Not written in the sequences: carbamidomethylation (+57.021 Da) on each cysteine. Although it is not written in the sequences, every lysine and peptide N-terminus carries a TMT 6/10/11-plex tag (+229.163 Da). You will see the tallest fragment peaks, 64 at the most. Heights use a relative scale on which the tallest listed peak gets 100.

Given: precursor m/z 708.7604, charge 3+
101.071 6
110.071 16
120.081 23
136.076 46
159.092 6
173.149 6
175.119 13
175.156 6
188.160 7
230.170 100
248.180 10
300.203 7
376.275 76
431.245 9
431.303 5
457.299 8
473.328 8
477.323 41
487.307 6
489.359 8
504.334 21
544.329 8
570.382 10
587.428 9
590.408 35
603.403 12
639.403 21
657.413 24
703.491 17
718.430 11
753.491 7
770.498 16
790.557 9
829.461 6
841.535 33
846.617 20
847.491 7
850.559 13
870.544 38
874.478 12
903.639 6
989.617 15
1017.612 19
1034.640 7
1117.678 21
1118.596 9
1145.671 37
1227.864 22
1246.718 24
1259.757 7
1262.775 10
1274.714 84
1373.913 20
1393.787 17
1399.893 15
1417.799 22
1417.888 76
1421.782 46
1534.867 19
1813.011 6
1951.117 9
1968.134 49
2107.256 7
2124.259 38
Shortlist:
- KGPEFQEFLLTK, probability 99%
Modifications: only the fixed ones
Monoisotopic mass: 2123.2599 Da
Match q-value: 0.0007
Source protein: Rap1 GTPase-activating protein 1 (RAP1GAP, P47736)
Taxon: Homo sapiens
Order not shown by the fragments: G2-E4
Identified fragments:
101.071 6 imm Q
110.071 16 unassigned
120.081 23 imm F
136.076 46 unassigned
159.092 6 unassigned
173.149 6 unassigned
175.119 13 unassigned
175.156 6 unassigned
188.160 7 unassigned
230.170 100 intact tag
248.180 10 unassigned
300.203 7 unassigned
376.275 76 y1
431.245 9 unassigned
431.303 5 unassigned
457.299 8 unassigned
473.328 8 unassigned
477.323 41 y2
487.307 6 unassigned
489.359 8 unassigned
504.334 21 unassigned
544.329 8 unassigned
570.382 10 unassigned
587.428 9 b1
590.408 35 y3
603.403 12 unassigned
639.403 21 unassigned
657.413 24 unassigned
703.491 17 y4
718.430 11 unassigned
753.491 7 unassigned
770.498 16 unassigned
790.557 9 unassigned
829.461 6 unassigned
841.535 33 unassigned
846.617 20 unassigned
847.491 7 unassigned
850.559 13 y5
870.544 38 b4
874.478 12 unassigned
903.639 6 unassigned
989.617 15 a5
1017.612 19 b5
1034.640 7 unassigned
1117.678 21 a6
1118.596 9 unassigned
1145.671 37 b6
1227.864 22 unassigned
1246.718 24 a7
1259.757 7 unassigned
1262.775 10 unassigned
1274.714 84 b7
1373.913 20 unassigned
1393.787 17 a8
1399.893 15 unassigned
1417.799 22 unassigned
1417.888 76 unassigned
1421.782 46 b8
1534.867 19 b9
1813.011 6 unassigned
1951.117 9 unassigned
1968.134 49 unassigned
2107.256 7 unassigned
2124.259 38 precursor

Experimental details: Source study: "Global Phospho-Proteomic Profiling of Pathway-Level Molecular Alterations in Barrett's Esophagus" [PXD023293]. Biological source: Homo sapiens. Recorded for this sample: material: esophageal biopsy; multiplexed: Barrett's esophagus, paired adjacent normal and non-Barrett's control biopsies. enzyme=trypsin. What were the spectra measured on? Q Exactive HF-X. Fragment m/z values are singly charged equivalents where a charge could be assigned, and as recorded otherwise.